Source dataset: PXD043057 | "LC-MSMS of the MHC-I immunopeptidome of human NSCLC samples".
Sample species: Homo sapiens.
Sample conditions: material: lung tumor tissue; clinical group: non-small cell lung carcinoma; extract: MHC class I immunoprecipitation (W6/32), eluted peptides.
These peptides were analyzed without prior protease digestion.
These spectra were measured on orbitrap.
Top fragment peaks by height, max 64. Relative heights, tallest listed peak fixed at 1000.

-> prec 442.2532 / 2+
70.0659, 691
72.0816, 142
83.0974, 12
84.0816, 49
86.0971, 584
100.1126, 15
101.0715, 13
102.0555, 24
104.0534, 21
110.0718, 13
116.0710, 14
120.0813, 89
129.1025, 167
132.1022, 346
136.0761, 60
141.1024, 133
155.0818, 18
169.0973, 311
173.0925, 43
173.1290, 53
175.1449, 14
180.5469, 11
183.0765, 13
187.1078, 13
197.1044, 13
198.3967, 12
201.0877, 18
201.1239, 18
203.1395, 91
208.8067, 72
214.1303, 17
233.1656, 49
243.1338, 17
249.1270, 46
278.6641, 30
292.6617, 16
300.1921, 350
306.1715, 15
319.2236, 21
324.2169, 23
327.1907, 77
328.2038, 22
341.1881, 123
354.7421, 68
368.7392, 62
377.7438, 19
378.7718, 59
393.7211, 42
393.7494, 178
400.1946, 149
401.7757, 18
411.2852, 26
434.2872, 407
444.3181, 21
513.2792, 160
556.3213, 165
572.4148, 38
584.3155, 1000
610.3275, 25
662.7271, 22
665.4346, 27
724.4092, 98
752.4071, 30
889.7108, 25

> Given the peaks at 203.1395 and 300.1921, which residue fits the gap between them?
The step is 97.0526; proline (P) has residue mass 97.0528 and matches it.

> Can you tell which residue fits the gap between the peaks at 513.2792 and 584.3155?
For a gap of 71.0363, the match is alanine (A), with residue mass 71.0371.

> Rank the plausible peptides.
GRADLAPAL - 99%

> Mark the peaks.
ion	m/z
imm. P	70.0659
imm. L/I	86.0971
y1	132.1022
int(AP-CO)	141.1024
int(AP)	169.0973
b2-NH3	197.1044
y2	203.1395
b2	214.1303
b6²⁺	292.6617
y3	300.1921
b7²⁺	341.1881
b4	400.1946
b5	513.2792
a6	556.3213
b6	584.3155
a8	724.4092
b8	752.4071